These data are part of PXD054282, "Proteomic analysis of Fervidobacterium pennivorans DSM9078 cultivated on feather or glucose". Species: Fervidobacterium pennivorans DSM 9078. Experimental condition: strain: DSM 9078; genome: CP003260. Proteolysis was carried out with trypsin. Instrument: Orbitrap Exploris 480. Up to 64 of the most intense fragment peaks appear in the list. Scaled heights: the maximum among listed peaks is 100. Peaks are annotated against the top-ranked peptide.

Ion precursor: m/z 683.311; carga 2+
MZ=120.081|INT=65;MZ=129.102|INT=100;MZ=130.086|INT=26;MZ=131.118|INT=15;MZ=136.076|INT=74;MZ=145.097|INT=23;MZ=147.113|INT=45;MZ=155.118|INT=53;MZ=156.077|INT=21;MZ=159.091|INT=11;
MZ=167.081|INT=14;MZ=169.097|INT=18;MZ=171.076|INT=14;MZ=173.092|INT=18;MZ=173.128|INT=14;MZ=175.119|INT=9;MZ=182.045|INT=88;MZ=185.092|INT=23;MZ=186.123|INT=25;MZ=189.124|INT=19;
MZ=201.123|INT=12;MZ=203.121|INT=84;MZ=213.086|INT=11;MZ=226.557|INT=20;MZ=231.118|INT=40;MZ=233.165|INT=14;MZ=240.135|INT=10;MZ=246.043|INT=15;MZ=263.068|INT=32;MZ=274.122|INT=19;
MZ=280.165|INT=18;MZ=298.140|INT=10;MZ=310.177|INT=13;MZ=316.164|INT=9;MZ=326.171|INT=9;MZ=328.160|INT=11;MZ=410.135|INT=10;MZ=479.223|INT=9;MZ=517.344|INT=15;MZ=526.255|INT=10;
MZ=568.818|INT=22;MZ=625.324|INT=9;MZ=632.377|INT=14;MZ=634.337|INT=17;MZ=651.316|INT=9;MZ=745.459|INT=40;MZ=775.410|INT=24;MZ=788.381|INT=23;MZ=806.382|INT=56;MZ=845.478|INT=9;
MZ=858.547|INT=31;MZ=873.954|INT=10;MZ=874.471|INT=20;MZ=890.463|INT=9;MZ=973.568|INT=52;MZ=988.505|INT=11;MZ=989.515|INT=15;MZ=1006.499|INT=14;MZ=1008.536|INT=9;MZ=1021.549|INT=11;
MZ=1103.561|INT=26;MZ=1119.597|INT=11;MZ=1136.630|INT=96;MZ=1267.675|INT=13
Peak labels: 120.081 imm. F, 136.076 imm. Y, 156.077 y1+, 263.068 b2+, 316.164 int PAF, 328.160 y3+, 651.316 int PAFYTA, 788.381 y7-H2O+, 806.382 y7+, 1006.499 y9+, 1103.561 y10+
Call: DM(ox)PSIPAFYTAH (uncertain, 60%); other (uncertain, 40%)